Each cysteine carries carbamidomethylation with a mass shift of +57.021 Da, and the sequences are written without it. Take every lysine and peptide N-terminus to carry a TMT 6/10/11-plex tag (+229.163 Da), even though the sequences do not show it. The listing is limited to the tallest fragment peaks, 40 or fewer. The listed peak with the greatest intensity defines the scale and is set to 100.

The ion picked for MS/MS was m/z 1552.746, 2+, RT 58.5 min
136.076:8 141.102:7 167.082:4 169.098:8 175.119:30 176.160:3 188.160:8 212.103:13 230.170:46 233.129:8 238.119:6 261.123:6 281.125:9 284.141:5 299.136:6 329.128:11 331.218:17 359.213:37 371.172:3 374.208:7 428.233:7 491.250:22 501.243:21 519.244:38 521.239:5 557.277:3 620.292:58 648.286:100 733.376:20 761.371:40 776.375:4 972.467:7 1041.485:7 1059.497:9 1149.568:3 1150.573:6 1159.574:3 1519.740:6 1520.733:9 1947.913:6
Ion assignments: 648.286 b3, 620.292 a3, 230.170 tag ion, 761.371 b4, 519.244 b2, 359.213 b1, 175.119 y1, 491.250 a2, 501.243 y4, 733.376 a4, 331.218 a1, 212.103 internal-PN, 329.128 internal-PAC, 1059.497 b7, 281.125 internal-PNS-18, 1520.733 y12 13C, 233.129 internal-PY-28, 169.098 internal-PA, 136.076 imm Y, 1041.485 b7-18, 141.102 internal-PA-28, 374.208 internal-PYL, 972.467 b6, 261.123 internal-PY, 1519.740 y12, 299.136 internal-PNS, 284.141 internal-PW, 776.375 y6, 371.172 internal-PWS, 1149.568 y9
Proposed peptides:
1. ECELPNSVPACVPWSPYLFQPNDR, 90%
Calculated mass: 3103.4735 Da | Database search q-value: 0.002 | Protein's organism: Mus musculus | Stretches of unproven order: P5-N6, V8-V12, P13-S15, P16-L18, F19-Q20, P21-D23

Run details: Species: Mus musculus. The sample: strain: C57BL/6 background; material: tibialis anterior muscle; health: mixed: healthy and Duchenne muscular dystrophy models; multiplexed genotypes: wild type, mdx, mdx52 (3 mice each); fraction: IEF fraction 23. Protease: trypsin. Fragmentation: HCD; instrument: Q Exactive.